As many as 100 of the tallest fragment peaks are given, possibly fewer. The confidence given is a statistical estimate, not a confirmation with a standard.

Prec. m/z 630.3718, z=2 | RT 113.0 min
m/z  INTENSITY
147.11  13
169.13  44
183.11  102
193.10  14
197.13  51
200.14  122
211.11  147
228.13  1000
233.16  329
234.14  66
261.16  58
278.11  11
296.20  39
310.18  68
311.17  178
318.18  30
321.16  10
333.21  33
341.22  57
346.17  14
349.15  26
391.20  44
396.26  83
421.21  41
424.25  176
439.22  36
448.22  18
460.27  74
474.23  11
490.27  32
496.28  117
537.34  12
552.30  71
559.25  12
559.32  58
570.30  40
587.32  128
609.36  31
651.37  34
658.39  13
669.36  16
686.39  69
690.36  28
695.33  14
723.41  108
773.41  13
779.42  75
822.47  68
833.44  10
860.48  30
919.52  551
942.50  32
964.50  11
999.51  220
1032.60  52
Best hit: LNIPVNIYVSK
Probability correct: 0.99
Mods: none
Formula: C59H98N14O16
Calculated monoisotopic mass: 1258.7285 Da
Share of listed intensity explained: 67%
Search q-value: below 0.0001
Protein match: Alkylphosphonate ABC transporter (B9G79_14220, A0A1Z3NAY7)
Location: 59-69
Neutral mass: 1258.729 Da
Order not fixed by the main ion series: L1-N2
Fragment assignments:
147.11	y1
169.13	int PV-CO
197.13	int PV
200.14	a2
211.11	b2-NH3
228.13	b2
234.14	y2
311.17	int PVN
333.21	y3
341.22	b3
391.20	int NIY
424.25	int NIPV
460.27	y8 2+
490.27	int VNIY
496.28	y4
537.34	b5
587.32	int PVNIY
609.36	y5
686.39	int PVNIYV
723.41	y6
822.47	y7
919.52	y8
1032.60	y9

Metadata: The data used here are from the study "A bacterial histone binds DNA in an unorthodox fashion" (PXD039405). The enzyme used for digestion was trypsin. Precursor fragmentation: HCD.